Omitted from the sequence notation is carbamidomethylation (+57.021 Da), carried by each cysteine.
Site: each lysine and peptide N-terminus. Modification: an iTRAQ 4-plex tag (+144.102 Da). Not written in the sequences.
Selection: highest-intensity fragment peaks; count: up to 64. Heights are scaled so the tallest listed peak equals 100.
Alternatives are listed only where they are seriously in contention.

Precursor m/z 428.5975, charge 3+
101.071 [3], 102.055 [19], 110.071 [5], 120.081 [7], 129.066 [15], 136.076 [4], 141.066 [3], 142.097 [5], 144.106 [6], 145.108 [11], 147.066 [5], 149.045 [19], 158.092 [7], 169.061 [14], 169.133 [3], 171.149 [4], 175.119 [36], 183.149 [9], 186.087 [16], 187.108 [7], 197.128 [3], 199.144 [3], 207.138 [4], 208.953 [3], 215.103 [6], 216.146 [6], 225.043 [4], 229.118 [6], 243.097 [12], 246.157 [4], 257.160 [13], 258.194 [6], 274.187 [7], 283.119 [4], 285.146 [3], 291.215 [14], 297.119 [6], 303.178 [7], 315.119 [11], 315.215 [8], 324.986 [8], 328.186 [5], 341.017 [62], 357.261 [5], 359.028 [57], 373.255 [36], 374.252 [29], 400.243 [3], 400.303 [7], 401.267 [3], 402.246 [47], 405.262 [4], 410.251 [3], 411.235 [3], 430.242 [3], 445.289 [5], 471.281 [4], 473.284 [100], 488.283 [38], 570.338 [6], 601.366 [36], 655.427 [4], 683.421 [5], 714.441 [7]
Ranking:
- TGVAPIIDVVR [almost certain]
Mods: only the fixed ones | Precursor error: -1.9 ppm | Explained intensity: 52% | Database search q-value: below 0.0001 | Organism: Mus musculus | Precursor neutral mass: 1282.771 Da
Assigned peaks:
101.071 [3] (unknown), 102.055 [19] (unknown), 110.071 [5] (unknown), 120.081 [7] (unknown), 129.066 [15] (unknown), 136.076 [4] (unknown), 141.066 [3] (unknown), 142.097 [5] (unknown), 144.106 [6] (unknown), 145.108 [11] (cleaved tag), 147.066 [5] (unknown), 149.045 [19] (unknown), 158.092 [7] (y1-17), 169.061 [14] (unknown), 169.133 [3] (unknown), 171.149 [4] (int. VV-28), 175.119 [36] (y1), 183.149 [9] (unknown), 186.087 [16] (unknown), 187.108 [7] (int. DV-28), 197.128 [3] (unknown), 199.144 [3] (int. VV), 207.138 [4] (unknown), 208.953 [3] (unknown), 215.103 [6] (int. DV), 216.146 [6] (unknown), 225.043 [4] (unknown), 229.118 [6] (int. ID), 243.097 [12] (unknown), 246.157 [4] (b1), 257.160 [13] (y2-17), 258.194 [6] (unknown), 274.187 [7] (y2), 283.119 [4] (unknown), 285.146 [3] (unknown), 291.215 [14] (unknown), 297.119 [6] (unknown), 303.178 [7] (b2), 315.119 [11] (unknown), 315.215 [8] (unknown), 324.986 [8] (unknown), 328.186 [5] (int. IDV), 341.017 [62] (unknown), 357.261 [5] (unknown), 359.028 [57] (unknown), 373.255 [36] (y3), 374.252 [29] (a3), 400.243 [3] (unknown), 400.303 [7] (unknown), 401.267 [3] (unknown), 402.246 [47] (b3), 405.262 [4] (unknown), 410.251 [3] (unknown), 411.235 [3] (unknown), 430.242 [3] (unknown), 445.289 [5] (a4), 471.281 [4] (unknown), 473.284 [100] (b4), 488.283 [38] (y4), 570.338 [6] (b5), 601.366 [36] (y5), 655.427 [4] (a6), 683.421 [5] (b6), 714.441 [7] (unknown)

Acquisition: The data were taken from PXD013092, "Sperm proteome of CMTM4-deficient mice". Sample origin: Mus musculus. Sample details: material: sperm; itraq mix: Cmtm4 knockout and wild type. Protease for the digest: trypsin. MS used: Q Exactive.